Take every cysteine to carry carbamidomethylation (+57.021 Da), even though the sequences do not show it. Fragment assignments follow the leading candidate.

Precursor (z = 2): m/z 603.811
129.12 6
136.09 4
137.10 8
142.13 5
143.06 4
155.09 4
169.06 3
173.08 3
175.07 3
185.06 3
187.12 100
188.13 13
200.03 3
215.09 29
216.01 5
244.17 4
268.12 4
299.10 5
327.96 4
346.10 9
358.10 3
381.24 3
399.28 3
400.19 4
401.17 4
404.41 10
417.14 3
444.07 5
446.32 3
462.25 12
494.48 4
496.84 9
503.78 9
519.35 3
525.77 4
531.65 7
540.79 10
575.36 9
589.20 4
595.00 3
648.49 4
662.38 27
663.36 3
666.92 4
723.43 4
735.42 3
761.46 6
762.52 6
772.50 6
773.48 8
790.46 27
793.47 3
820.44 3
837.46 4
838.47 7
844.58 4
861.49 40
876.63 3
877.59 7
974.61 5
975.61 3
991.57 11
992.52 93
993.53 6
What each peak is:
185.06 y1
462.25 y4
575.36 y5
662.38 y6
790.46 y7
861.49 y8
992.52 y9
496.84 y9++
215.09 b2
346.10 b3
772.50 y7-H2O
773.48 y7-NH3
399.28 b4-H2O
187.12 a2
136.09 immonium Y
663.36 y6 13C
993.53 y9 13C
Peptide call: TLMAQSIYGGR[Label:13C(6)15N(4)] (0.99)
Modifications: a heavy SILAC label on R11
Protein: Cytoplasmic dynein 1 heavy chain 1 (DYNC1H1, Q14204)

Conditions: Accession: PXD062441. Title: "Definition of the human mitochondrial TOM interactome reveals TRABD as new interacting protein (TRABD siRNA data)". The sample derives from Homo sapiens. Proteolytic enzyme: trypsin. Fragmentation: HCD; instrument: Orbitrap Ascend. Expect fragment mass errors of up to 0.5 m/z.